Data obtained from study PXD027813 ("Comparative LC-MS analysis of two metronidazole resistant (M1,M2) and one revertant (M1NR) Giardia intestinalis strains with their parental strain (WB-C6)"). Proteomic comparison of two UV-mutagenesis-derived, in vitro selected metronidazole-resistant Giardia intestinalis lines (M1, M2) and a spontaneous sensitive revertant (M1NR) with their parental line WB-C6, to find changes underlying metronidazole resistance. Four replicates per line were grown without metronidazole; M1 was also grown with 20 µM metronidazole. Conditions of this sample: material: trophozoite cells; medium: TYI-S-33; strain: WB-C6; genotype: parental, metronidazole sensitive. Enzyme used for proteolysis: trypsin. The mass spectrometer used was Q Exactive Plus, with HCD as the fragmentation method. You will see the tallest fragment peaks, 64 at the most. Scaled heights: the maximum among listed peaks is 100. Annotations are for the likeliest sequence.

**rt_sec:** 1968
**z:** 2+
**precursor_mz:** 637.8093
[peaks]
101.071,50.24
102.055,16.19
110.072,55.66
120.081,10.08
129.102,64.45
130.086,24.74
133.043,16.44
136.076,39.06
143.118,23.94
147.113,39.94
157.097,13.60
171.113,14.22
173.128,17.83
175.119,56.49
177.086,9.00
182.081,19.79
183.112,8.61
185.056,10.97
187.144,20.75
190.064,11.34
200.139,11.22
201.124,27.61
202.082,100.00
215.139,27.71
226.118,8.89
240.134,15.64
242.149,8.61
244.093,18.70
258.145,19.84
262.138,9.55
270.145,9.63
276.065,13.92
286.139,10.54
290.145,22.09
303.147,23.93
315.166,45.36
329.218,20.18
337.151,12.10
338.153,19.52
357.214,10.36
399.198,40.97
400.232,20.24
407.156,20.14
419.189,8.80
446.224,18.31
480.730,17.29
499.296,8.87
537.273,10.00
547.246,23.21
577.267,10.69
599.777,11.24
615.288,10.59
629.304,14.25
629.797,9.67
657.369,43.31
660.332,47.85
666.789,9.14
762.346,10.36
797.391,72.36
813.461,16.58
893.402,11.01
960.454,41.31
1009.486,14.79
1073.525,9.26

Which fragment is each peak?
imm Q at 101.071, imm E at 102.055, imm H at 110.072, imm Y at 136.076, y1+ at 175.119, b2-NH3+ at 185.056, b2+ at 202.082, internal-LQ at 242.149, y2+ at 290.145, b3+ at 315.166, y6++ at 399.198, y3+ at 419.189, y7++ at 480.730, y8++ at 537.273, y4+ at 547.246, b5+ at 615.288, y5+ at 660.332, y6+ at 797.391, y7+ at 960.454

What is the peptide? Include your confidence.
SNLYHLQEDR, probability 99%

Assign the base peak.
The m/z 202.082 peak is b2+, meaning the first 2 residues (SN), charge 1+.